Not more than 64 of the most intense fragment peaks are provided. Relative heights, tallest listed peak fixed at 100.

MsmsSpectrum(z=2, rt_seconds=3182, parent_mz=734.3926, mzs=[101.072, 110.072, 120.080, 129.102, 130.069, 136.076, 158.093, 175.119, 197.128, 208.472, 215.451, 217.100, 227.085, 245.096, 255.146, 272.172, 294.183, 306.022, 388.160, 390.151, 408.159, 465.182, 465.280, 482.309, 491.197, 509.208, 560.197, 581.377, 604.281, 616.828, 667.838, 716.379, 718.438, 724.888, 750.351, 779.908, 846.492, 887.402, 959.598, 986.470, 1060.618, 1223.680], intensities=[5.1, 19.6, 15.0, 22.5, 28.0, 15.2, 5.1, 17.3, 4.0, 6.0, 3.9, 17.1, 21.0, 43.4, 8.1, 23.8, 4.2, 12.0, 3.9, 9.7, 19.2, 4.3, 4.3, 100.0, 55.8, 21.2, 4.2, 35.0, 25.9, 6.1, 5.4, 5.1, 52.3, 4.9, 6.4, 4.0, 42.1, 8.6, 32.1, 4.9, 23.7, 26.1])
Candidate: (+26)-MSYTLQHVPIPR (0.90)
Calculated monoisotopic mass: 1466.7704 Da | Mass error: +0.2 ppm | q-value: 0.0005 | Source protein: Glycine N-acyltransferase (GLYAT, Q6IB77) | Residues: 275-286 | Protein's organism: Homo sapiens
Peak assignments: immonium Q at 101.072 | immonium H at 110.072 | a1+ at 130.069 | immonium Y at 136.076 | y1-NH3+ at 158.093 | y1+ at 175.119 | internal VP at 197.128 | a2+ at 217.100 | b2-H2O+ at 227.085 | b2+ at 245.096 | y2-NH3+ at 255.146 | y2+ at 272.172 | b3-H2O+ at 390.151 | b3+ at 408.159 | y4-NH3+ at 465.280 | y4+ at 482.309 | b4-H2O+ at 491.197 | b4+ at 509.208 | y5+ at 581.377 | b5-H2O+ at 604.281 | y6+ at 718.438 | b6+ at 750.351 | y7+ at 846.492 | b7+ at 887.402 | b8+ at 986.470 | y9+ at 1060.618 | y10+ at 1223.680

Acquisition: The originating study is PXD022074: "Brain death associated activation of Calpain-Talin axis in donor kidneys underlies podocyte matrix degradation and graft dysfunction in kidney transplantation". The material is from Homo sapiens. enzyme=trypsin. What were the spectra measured on? Q Exactive HF.